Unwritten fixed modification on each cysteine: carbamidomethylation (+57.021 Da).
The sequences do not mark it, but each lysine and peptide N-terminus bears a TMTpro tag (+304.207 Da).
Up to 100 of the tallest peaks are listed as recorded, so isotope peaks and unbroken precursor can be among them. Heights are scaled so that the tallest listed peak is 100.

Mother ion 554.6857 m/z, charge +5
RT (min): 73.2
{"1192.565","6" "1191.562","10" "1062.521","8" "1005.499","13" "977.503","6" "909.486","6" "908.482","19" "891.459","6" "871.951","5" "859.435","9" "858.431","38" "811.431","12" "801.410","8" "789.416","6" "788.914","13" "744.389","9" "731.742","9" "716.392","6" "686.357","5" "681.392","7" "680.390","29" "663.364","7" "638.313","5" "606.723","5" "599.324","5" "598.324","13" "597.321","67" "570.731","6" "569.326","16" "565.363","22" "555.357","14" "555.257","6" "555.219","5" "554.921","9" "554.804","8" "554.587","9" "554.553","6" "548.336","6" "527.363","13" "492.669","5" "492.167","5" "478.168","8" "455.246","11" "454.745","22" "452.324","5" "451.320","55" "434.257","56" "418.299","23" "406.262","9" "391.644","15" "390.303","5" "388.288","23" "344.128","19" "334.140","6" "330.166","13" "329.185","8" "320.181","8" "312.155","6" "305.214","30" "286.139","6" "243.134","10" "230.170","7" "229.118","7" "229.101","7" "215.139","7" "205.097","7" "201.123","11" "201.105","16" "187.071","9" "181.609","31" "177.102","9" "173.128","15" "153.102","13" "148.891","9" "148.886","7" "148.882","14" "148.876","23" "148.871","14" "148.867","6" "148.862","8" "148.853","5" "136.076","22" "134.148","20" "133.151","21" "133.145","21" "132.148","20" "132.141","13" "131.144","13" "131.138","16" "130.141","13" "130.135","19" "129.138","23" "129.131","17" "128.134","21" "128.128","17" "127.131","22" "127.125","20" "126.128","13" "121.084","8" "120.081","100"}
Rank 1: EYFGGFGEVESIELPMDNK
Estimated probability: 0.99
Other possibilities: none in contention
Chemical formula: C113[13C]14H191N23[15N]4O39S
Theoretical neutral mass: 2768.3864 Da
Mass error: +2.1 ppm
Matched intensity: 75%
Bonds covered: 13 of 18
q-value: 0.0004
Source protein: Heterogeneous nuclear ribonucleoprotein D0 (HNRNPD, Q14103)
Protein's organism: Homo sapiens
Stretches of unproven order: V9-L14
Peaks accounted for:
- 120.081: Imm-F
- 121.084: Imm-F isotope
- 126.128: reporter
- 127.125: reporter
- 127.131: reporter
- 128.128: reporter
- 128.134: reporter
- 129.131: reporter
- 129.138: reporter
- 130.135: reporter
- 130.141: reporter
- 131.138: reporter
- 131.144: reporter
- 132.141: reporter
- 132.148: reporter
- 133.145: reporter
- 133.151: reporter
- 134.148: reporter
- 136.076: Imm-Y
- 173.128: internal-SI-CO
- 177.102: internal-FG-CO
- 187.071: internal-GE
- 201.105: internal-PM-CO
- 201.123: internal-SI
- 205.097: internal-FG
- 215.139: internal-IE-CO
- 229.101: internal-PM
- 229.118: internal-EV
- 243.134: internal-IE
- 286.139: internal-GEV
- 305.214: tag ion
- 312.155: internal-ESI-H2O
- 330.166: internal-ESI
- 334.140: internal-FGE
- 344.128: internal-PMD
- 406.262: a1
- 434.257: b1
- 451.320: y1
- 452.324: y1 isotope
- 454.745: y5++
- 455.246: y5++ isotope
- 548.336: y2-NH3
- 565.363: y2
- 569.326: a2
- 597.321: b2
- 598.324: b2 isotope
- 599.324: b2 2nd isotope
- 663.364: y3-NH3
- 680.390: y3
- 681.392: y3 isotope
- 716.392: a3
- 744.389: b3
- 801.410: b4
- 811.431: y4
- 858.431: b5
- 859.435: b5 isotope
- 891.459: y5-NH3
- 908.482: y5
- 909.486: y5 isotope
- 977.503: a6
- 1005.499: b6
- 1062.521: b7
- 1191.562: b8
- 1192.565: b8 isotope

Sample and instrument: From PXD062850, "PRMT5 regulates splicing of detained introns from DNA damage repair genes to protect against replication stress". The sample material stems from Homo sapiens. Sample conditions: material: Merkel cell carcinoma cells. The digestion used trypsin. Note that the data were acquired on Orbitrap Eclipse with HCD fragmentation.